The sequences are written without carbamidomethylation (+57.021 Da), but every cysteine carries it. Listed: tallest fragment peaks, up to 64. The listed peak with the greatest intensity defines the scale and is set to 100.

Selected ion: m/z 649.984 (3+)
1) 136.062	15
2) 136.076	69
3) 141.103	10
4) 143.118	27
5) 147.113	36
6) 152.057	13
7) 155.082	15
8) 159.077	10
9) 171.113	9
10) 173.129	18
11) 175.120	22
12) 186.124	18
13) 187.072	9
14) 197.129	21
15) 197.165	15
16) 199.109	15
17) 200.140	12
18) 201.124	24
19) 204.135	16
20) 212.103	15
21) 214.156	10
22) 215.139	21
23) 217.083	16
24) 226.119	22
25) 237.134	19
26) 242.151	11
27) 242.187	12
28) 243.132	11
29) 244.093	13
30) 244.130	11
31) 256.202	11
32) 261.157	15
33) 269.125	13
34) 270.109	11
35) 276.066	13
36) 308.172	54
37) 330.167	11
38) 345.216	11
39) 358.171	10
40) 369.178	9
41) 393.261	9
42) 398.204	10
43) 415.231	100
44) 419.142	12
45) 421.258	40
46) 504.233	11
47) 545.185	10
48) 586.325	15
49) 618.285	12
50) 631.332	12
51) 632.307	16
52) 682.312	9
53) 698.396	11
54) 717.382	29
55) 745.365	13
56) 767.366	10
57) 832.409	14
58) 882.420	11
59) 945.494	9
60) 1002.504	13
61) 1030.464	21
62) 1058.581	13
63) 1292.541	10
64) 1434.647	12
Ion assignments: imm Y at 136.076, y1 at 147.113, b2 at 242.187, y2-NH3 at 244.130, y2 at 261.157, internal-PGN at 269.125, y4-NH3 at 398.204, y4 at 415.231, b11++ at 682.312, y7 at 745.365, b13++ at 767.366, y8 at 882.420, b12 at 1434.647
Sequence: KLEGEAYQFHCAVPGNK [near certain, 99%]
Theoretical neutral mass: 1946.9309 Da
Explained intensity: 29%
Bonds covered: 8 of 16
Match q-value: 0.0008
Protein match: Intermembrane lipid transfer protein VPS13C (Vps13c, Q8BX70)
Location: 3621-3637
Observed mass: 1946.930 Da
Residues the ladder does not order: K1-L2, E3-F9, P14-G15

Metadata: The specimen is from Mus musculus. The sample: strain: NOD; material: pancreatic islets. The protease used was trypsin. MS instrument: timsTOF. These are deconvoluted peaks, so an ion of higher charge, the precursor included, can appear at its 1+ m/z.